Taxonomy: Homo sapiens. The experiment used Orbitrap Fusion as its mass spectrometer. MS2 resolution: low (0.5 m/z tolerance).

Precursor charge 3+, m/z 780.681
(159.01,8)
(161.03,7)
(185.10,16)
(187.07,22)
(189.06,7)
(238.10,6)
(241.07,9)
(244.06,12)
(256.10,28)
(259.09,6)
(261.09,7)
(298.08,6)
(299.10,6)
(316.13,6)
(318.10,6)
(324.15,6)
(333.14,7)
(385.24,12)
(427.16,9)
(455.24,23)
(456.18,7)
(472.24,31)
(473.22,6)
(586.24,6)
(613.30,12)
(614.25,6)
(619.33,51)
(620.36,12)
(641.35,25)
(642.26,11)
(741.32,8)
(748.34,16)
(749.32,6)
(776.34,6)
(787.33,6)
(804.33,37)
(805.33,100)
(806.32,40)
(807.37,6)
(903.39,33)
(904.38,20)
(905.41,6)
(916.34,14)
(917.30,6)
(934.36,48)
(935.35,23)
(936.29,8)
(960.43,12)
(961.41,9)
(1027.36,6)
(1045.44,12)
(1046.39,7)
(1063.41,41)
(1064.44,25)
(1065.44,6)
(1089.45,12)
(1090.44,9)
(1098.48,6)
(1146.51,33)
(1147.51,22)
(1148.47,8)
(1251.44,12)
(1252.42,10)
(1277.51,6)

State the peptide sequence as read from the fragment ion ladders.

From precursor m/z 780.681 and charge 3+, the neutral mass comes to 2339.021 Da.

y ladder, starting at 19.018 for water plus a proton, read from the C-terminus:
y? 185.10: +166.08 = residues left unassigned
y? 256.10: +71.00 = A
y? 385.24: +129.14 = E
y? 472.24: +87.00 = S
y? 619.33: +147.09 = F
y? 748.34: +129.01 = E
y? 805.33: +56.99 = G
y? 934.36: +129.03 = E
y? 1063.41: +129.05 = E
y? 1251.44: +188.03 = a gap consistent with G + M, or S + T
Delta (MH+ - last y): 1088.59 = residues left unassigned

b ladder from the N-terminus, baseline proton = 1.007:
b? 318.10: +317.09 = a gap consistent with M + W
b? 455.24: +137.14 = H
b? 641.35: +186.11 = W
b? 804.33: +162.98 = Y
b? 903.39: +99.06 = V
b? 960.43: +57.04 = G
b? 1089.45: +129.02 = E
b? 1146.51: +57.06 = G
b? 1277.51: +131.00 = M

So far the sequence reads {317.09}HWYVGEGMEEGEFSEA{166.08}, with masses in place of the unread parts.

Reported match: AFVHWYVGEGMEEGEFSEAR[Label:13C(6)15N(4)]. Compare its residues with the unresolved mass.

AFV weighs 317.174, for the gap of 317.09.
R[Label:13C(6)15N(4)] weighs 166.109, for the gap of 166.08.
Total: 2339.019 Da calculated, 2339.021 Da from the precursor.

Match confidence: 99%
Assigned peaks: {"imm(W)": 159.01, "y(1)": 185.10, "y(2)-H2O": 238.10, "y(2)": 256.10, "b(3)": 318.10, "y(3)": 385.24, "b(4)": 455.24, "b(4)+i": 456.18, "y(4)": 472.24, "y(4)+i": 473.22, "a(5)": 613.30, "y(5)": 619.33, "y(5)+i": 620.36, "b(5)": 641.35, "b(5)+i": 642.26, "y(6)": 748.34, "y(6)+i": 749.32, "a(6)": 776.34, "b(6)": 804.33, "y(7)": 805.33, "y(7)+i": 806.32, "b(7)": 903.39, "b(7)+i": 904.38, "y(8)-H2O": 916.34, "y(8)-H2O+i": 917.30, "y(8)": 934.36, "y(8)+i": 935.35, "b(8)": 960.43, "b(8)+i": 961.41, "y(9)-H2O": 1045.44, "y(9)": 1063.41, "y(9)+i": 1064.44, "b(9)": 1089.45, "b(9)+i": 1090.44, "b(10)": 1146.51, "b(10)+i": 1147.51, "y(11)": 1251.44, "y(11)+i": 1252.42, "b(11)": 1277.51}